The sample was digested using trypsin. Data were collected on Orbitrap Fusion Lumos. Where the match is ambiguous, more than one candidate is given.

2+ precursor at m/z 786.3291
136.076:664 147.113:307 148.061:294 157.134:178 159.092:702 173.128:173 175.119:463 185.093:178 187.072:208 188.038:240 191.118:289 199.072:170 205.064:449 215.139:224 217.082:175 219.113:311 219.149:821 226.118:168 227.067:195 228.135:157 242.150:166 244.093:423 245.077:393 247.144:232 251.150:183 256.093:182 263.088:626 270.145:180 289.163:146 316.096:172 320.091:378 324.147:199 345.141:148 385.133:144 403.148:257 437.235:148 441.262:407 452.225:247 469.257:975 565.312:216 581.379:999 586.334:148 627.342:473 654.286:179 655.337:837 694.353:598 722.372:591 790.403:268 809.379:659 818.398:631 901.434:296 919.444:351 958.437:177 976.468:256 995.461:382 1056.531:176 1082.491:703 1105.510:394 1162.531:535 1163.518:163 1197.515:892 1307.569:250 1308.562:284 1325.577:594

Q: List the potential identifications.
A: AFLHWYTGEGM(ox)DE, 99%

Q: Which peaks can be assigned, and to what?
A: 148.061 is y1+ | 263.088 is y2+ | 219.113 is b2+ | 469.257 is b4+ | 655.337 is b5+ | 818.398 is b6+ | 919.444 is b7+ | 976.468 is b8+ | 1105.510 is b9+ | 1162.531 is b10+ | 245.077 is y2-H2O+ | 403.148 is y4-CH4SO+ | 901.434 is b7-H2O+ | 191.118 is a2+ | 441.262 is a4+ | 627.342 is a5+ | 790.403 is a6+ | 244.093 is int GEG | 320.091 is int GM(ox)D | 345.141 is int TGEG | 136.076 is imm Y | 159.092 is imm W

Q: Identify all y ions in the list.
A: y1 and y2.